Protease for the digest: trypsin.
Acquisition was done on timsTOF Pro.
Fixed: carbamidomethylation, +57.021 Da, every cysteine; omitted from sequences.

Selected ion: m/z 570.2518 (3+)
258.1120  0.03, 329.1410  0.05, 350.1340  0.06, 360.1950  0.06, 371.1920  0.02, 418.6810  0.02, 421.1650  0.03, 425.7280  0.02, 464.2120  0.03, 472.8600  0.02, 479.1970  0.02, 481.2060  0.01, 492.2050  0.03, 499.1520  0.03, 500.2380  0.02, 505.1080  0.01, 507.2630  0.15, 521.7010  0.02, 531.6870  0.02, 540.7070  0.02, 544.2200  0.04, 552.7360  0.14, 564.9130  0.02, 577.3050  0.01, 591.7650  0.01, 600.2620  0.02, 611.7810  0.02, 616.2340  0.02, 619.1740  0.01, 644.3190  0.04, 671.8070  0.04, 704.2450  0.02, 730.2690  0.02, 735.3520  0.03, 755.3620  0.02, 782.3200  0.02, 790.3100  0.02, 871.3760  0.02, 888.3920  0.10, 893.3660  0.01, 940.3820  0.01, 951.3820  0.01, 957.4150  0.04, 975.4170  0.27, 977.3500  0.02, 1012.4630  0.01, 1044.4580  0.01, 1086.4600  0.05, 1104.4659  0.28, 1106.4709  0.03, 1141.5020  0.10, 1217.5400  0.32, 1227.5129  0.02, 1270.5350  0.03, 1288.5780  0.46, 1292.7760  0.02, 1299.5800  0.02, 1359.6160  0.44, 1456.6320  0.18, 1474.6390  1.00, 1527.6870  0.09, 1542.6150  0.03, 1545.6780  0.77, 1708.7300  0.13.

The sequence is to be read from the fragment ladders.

Since the precursor at m/z 570.2518 has charge 3+, its neutral mass is 1707.734 Da.

y ladder, read from the C-terminal end, beginning with water plus a proton (19.018):
y? 360.1950: +341.1772 = an unassigned stretch
y? 507.2630: +147.0680 = F
y? 644.3190: +137.0560 = H
y? 888.3920: +244.0730 = a gap that fits D + E, or M(+15.99) + P (order open)
y? 975.4170: +87.0250 = S
y? 1104.4659: +129.0489 = E
y? 1217.5400: +113.0741 = L/I
y? 1288.5780: +71.0380 = A
y? 1359.6160: +71.0380 = A
y? 1474.6390: +115.0230 = D
y? 1545.6780: +71.0390 = A
What is left from the last y ion to MH+: 163.06 = Y

Start at 1.007 (a proton) and follow the b series from the N-terminus:
b? 350.1340: +349.1267 = a gap that fits W + Y (order open)
b? 421.1650: +71.0310 = A
b? 492.2050: +71.0400 = A

Result: YADAALES{244.0730}HF{341.1772}, incomplete where a mass is shown. I and L are not distinguished.

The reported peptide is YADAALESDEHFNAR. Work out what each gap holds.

244.0730 = DE (calculated 244.070)
341.1772 = NAR (calculated 341.181)
The peptide's calculated mass is 1707.749 Da.

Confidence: firm, 99%
Peaks accounted for: 360.1950 [y3], 507.2630 [y4], 644.3190 [y5], 888.3920 [y7], 975.4170 [y8], 1104.4659 [y9], 552.7360 [y9(2+)], 1217.5400 [y10], 1288.5780 [y11], 1359.6160 [y12], 1474.6390 [y13], 1545.6780 [y14], 350.1340 [b3], 421.1650 [b4], 492.2050 [b5], 957.4150 [y8-H2O], 1086.4600 [y9-H2O], 544.2200 [y9-NH3(2+)], 1456.6320 [y13-H2O], 464.2120 [a5], 1708.7300 [precursor], 329.1410 [internal ADAA], 371.1920 [internal DAAL]